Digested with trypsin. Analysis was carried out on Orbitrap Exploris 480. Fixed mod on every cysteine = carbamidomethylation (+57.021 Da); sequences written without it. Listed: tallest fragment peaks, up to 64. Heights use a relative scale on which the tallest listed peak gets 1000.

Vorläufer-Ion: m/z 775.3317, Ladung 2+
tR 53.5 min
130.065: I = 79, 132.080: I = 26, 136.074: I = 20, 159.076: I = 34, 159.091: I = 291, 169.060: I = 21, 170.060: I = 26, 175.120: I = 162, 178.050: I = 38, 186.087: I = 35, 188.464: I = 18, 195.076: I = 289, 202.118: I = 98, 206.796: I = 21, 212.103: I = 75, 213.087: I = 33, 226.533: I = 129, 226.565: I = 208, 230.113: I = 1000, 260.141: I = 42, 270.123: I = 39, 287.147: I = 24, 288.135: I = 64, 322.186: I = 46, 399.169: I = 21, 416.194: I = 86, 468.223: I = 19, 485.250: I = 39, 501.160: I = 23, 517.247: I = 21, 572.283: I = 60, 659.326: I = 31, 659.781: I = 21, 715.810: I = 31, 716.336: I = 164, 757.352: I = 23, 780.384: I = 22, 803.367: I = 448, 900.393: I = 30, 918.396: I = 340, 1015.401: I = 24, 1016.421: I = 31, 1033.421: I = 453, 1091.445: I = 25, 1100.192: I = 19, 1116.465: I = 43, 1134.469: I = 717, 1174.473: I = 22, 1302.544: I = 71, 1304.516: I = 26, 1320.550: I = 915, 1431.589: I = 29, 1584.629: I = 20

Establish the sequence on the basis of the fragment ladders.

In neutral form, the 2+ precursor at m/z 775.3317 has a mass of 1548.649 Da.

y series | from C-terminus | start H2O + H+ (19.018):
y1 175.120: +156.102 = R
y2 322.186: +147.066 = F
y3 485.250: +163.064 = Y
y4 572.283: +87.033 = S
y6 716.336: +144.053 = a gap that could be G + S
y7 803.367: +87.031 = S
y8 918.396: +115.029 = D
y9 1033.421: +115.025 = D
y10 1134.469: +101.048 = T
y11 1320.550: +186.081 = W
Remaining mass between the last y ion and MH+: 229.11 = a gap that could be Q + T

Reading from the N-terminal end, the b series starts at a proton (1.007):
b2 230.113: +229.106 = a gap that could be Q + T
b3 416.194: +186.081 = W

Partial sequence: (229.106 Da)WTDDS(144.053 Da)SYFR.

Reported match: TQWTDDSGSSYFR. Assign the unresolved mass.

Gap 229.106 -> TQ (229.106)
Gap 144.053 -> GS (144.053)
The whole peptide comes to 1548.648 Da, against 1548.649 measured.

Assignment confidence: 99%
Assigned peaks: y1 at 175.120, y2 at 322.186, y3 at 485.250, y4 at 572.283, y6 at 716.336, y7 at 803.367, y8 at 918.396, y9 at 1033.421, y10 at 1134.469, y11 at 1320.550, b2 at 230.113, b3 at 416.194, y3-NH3 at 468.223, y8-H2O at 900.393, y10-H2O at 1116.465, y11-H2O at 1302.544, y12-NH3 at 1431.589, b2-H2O at 212.103, b2-NH3 at 213.087, b3-NH3 at 399.169, a2 at 202.118, internal-WT-CO at 260.141, internal-WT-H2O at 270.123, internal-WT at 288.135, imm Y at 136.074, imm W at 159.091